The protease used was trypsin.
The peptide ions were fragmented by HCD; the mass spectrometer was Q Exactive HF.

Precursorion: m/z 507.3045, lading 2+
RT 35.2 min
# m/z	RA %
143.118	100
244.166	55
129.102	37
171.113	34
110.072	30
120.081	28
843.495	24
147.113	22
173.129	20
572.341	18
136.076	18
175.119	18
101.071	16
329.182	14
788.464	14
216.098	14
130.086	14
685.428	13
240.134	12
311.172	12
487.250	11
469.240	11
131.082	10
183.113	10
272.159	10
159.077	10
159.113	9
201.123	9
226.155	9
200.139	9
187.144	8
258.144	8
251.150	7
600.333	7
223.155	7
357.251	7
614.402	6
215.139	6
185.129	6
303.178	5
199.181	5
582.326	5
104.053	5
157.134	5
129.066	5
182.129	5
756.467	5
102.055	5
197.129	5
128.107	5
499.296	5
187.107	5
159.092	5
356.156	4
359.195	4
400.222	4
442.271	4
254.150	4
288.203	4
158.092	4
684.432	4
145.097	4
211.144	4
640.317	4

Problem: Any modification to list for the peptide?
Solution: No modifications to list.

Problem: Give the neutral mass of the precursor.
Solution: A neutral mass of 1012.594 Da follows from (m/z − 1.00728) × 2.

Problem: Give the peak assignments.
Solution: 143.118 (a2+); 244.166 (y2+); 129.102 (y1-H2O+); 171.113 (b2+); 843.495 (y8+); 147.113 (y1+); 173.129 (internal LS-CO); 572.341 (y5+); 101.071 (Imm-Q); 329.182 (b4+); 216.098 (internal SQ); 130.086 (y1-NH3+); 685.428 (y6+); 240.134 (b3-H2O+); 311.172 (b4-H2O+); 131.082 (internal SA-CO); 183.113 (internal LS-H2O); 272.159 (internal SAL); 159.077 (internal SA); 159.113 (internal VS-CO); 201.123 (internal LS); 226.155 (y2-H2O+); 258.144 (b3+); 357.251 (y3+); 185.129 (internal AL); 157.134 (internal AL-CO); 756.467 (y7+); 187.107 (internal VS); 359.195 (internal SALS); 400.222 (internal ALSQ); 442.271 (b5+); 254.150 (internal SAL-H2O); 211.144 (internal IP)

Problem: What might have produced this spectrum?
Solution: AVSALSQIPK 0.99

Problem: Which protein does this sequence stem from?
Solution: Cullin-associated NEDD8-dissociated protein 1 (Cand1, Q9VKY2), residues 1195 to 1204.

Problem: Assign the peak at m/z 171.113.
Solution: The peak at m/z 171.113 is assigned to b2+, which represents the first 2 residues (AV), charge 1+.

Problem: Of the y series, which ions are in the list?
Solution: y1, y2, y3, y5, y6, y7 and y8.

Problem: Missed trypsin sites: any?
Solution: None were missed.